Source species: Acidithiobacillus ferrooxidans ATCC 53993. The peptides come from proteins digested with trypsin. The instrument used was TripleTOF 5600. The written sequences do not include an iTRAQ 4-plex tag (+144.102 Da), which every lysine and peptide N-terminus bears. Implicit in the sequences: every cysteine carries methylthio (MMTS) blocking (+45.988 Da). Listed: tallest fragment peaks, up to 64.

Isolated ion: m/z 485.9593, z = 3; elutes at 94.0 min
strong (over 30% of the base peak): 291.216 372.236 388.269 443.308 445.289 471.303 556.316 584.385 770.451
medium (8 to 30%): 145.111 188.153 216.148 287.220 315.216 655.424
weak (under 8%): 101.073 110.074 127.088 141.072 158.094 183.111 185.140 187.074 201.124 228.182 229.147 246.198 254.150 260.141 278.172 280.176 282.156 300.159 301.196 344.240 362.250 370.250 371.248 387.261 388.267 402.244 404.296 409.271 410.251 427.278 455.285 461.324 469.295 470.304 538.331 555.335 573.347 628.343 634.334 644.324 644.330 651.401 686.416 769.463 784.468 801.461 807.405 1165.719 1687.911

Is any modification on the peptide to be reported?
No modifications to list.

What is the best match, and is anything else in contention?
* AVGVLADLQGPK, very high, 99%

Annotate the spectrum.
145.111 [intact tag], 188.153 [a1], 216.148 [b1], 287.220 [a2], 291.216 [y1], 315.216 [b2], 344.240 [a3], 371.248 [y2-NH3], 372.236 [b3], 388.267 [y2], 427.278 [y3-H2O], 443.308 [a4], 445.289 [y3], 471.303 [b4], 555.335 [y4-H2O], 556.316 [y4-NH3], 573.347 [y4], 584.385 [b5], 655.424 [b6], 770.451 [b7], 801.461 [y6]

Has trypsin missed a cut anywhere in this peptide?
No, none.

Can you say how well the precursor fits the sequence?
Error in ppm: -9.6 (calculated m/z 485.9640).